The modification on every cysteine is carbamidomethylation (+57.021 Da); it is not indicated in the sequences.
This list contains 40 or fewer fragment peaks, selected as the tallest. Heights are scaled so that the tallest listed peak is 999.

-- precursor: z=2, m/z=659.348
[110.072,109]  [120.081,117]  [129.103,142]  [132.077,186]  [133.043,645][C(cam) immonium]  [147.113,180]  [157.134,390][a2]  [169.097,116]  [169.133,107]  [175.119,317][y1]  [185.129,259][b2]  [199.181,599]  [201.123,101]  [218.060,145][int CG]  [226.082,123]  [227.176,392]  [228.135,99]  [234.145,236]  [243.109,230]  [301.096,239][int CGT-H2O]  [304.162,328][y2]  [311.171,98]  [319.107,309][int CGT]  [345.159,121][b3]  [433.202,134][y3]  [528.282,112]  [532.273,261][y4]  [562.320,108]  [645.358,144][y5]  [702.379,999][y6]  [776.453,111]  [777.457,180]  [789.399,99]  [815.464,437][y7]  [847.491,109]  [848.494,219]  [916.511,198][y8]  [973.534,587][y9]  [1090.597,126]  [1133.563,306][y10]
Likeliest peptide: LACGTIGIVEER
Chance of being right: 99%
Lower-ranked matches: -
Modified residues: only the fixed ones; Calculated monoisotopic mass: 1316.6758 Da; Bonds covered: 10 of 11; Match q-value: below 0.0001; Organism: Caenorhabditis elegans; Observed mass: 1316.681 Da; Order not shown by the fragments: L1-A2

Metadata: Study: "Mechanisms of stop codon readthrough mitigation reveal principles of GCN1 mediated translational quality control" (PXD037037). The study covers Caenorhabditis elegans and Homo sapiens. Digestion: trypsin. How were the spectra acquired? On Q Exactive HF, using HCD.